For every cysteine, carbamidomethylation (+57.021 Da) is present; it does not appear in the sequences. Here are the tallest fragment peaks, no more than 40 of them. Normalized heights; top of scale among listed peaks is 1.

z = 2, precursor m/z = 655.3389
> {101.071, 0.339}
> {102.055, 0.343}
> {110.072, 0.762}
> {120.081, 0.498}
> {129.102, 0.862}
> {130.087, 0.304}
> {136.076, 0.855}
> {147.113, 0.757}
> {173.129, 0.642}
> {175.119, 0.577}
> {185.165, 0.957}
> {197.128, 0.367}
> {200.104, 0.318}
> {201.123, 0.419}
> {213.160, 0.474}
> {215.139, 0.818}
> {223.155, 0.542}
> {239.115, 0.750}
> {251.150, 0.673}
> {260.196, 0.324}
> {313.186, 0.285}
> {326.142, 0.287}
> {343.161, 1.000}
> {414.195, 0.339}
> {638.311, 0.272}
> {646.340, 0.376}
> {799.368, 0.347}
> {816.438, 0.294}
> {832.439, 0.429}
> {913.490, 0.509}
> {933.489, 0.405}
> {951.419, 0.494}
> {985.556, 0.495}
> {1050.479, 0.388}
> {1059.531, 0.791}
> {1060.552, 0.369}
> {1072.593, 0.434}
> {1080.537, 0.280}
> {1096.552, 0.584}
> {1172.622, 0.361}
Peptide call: HLGDQGIDDVLK (confidence 0.90)
PTMs: none; Chemical formula: C56H92N16O20; Theoretical neutral mass: 1308.6674 Da; Error: -3.2 ppm; Bonds covered: 5 of 11; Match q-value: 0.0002; Observed mass: 1308.663 Da; Residues the ladder does not order: G3-D9
Peak identities:
> {101.071, 0.339} [Q immonium]
> {102.055, 0.343} [n/a]
> {110.072, 0.762} [H immonium]
> {120.081, 0.498} [n/a]
> {129.102, 0.862} [y(1)-H2O]
> {130.087, 0.304} [y(1)-NH3]
> {136.076, 0.855} [n/a]
> {147.113, 0.757} [y(1)]
> {173.129, 0.642} [n/a]
> {175.119, 0.577} [n/a]
> {185.165, 0.957} [n/a]
> {197.128, 0.367} [n/a]
> {200.104, 0.318} [n/a]
> {201.123, 0.419} [n/a]
> {213.160, 0.474} [n/a]
> {215.139, 0.818} [n/a]
> {223.155, 0.542} [a(2)]
> {239.115, 0.750} [n/a]
> {251.150, 0.673} [b(2)]
> {260.196, 0.324} [y(2)]
> {313.186, 0.285} [n/a]
> {326.142, 0.287} [n/a]
> {343.161, 1.000} [n/a]
> {414.195, 0.339} [internal LGDQ]
> {638.311, 0.272} [n/a]
> {646.340, 0.376} [p-H2O²⁺]
> {799.368, 0.347} [n/a]
> {816.438, 0.294} [n/a]
> {832.439, 0.429} [n/a]
> {913.490, 0.509} [n/a]
> {933.489, 0.405} [n/a]
> {951.419, 0.494} [b(9)]
> {985.556, 0.495} [n/a]
> {1050.479, 0.388} [b(10)]
> {1059.531, 0.791} [y(10)]
> {1060.552, 0.369} [n/a]
> {1072.593, 0.434} [n/a]
> {1080.537, 0.280} [n/a]
> {1096.552, 0.584} [n/a]
> {1172.622, 0.361} [y(11)]

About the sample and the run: This sample is of Vibrio cholerae O1 biovar El Tor str. N16961 origin. Sample conditions: strain: N16961; material: membrane fraction; fraction: gel band 10. Digest: trypsin. Instrument used: Orbitrap Fusion Lumos.